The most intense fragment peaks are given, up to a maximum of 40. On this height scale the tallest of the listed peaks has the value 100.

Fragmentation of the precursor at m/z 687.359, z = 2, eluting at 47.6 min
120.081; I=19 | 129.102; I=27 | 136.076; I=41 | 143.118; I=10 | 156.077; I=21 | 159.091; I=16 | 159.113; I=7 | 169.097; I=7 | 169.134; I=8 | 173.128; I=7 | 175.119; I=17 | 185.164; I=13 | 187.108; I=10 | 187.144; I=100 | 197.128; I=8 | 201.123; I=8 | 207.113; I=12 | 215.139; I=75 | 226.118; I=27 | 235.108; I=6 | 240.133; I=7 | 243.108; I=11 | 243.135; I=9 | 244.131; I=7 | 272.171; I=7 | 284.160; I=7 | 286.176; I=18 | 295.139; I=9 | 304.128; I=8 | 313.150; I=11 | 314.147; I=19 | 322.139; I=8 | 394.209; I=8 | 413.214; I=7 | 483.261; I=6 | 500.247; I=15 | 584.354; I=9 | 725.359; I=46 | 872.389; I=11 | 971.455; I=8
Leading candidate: TLAYSLPQSVASH (confidence 99%)
Monoisotopic mass: 1372.6987 Da | Cleavage: one end was not made by the enzyme
What each peak is:
120.081; I=19 [none] | 129.102; I=27 [none] | 136.076; I=41 [Y immonium] | 143.118; I=10 [none] | 156.077; I=21 [y1] | 159.091; I=16 [none] | 159.113; I=7 [int SV-CO] | 169.097; I=7 [int SV-H2O] | 169.134; I=8 [none] | 173.128; I=7 [int SL-CO] | 175.119; I=17 [none] | 185.164; I=13 [none] | 187.108; I=10 [int SV] | 187.144; I=100 [a2] | 197.128; I=8 [b2-H2O] | 201.123; I=8 [int SL] | 207.113; I=12 [int AY-CO] | 215.139; I=75 [b2] | 226.118; I=27 [int PQ] | 235.108; I=6 [int AY] | 240.133; I=7 [none] | 243.108; I=11 [y2] | 243.135; I=9 [none] | 244.131; I=7 [none] | 272.171; I=7 [none] | 284.160; I=7 [none] | 286.176; I=18 [b3] | 295.139; I=9 [int PQS-H2O] | 304.128; I=8 [int AYS-H2O] | 313.150; I=11 [int PQS] | 314.147; I=19 [y3] | 322.139; I=8 [int AYS] | 394.209; I=8 [none] | 413.214; I=7 [y4] | 483.261; I=6 [int PQSVA] | 500.247; I=15 [y5] | 584.354; I=9 [none] | 725.359; I=46 [y7] | 872.389; I=11 [none] | 971.455; I=8 [none]

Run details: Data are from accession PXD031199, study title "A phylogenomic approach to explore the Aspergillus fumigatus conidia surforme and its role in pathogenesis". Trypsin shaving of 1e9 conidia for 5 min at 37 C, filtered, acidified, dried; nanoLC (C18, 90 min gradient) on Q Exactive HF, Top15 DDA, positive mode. The sample: material: conidial surface peptides (trypsin shaving); medium: potato dextrose agar. For digestion, trypsin was used. Measured on Q Exactive HF.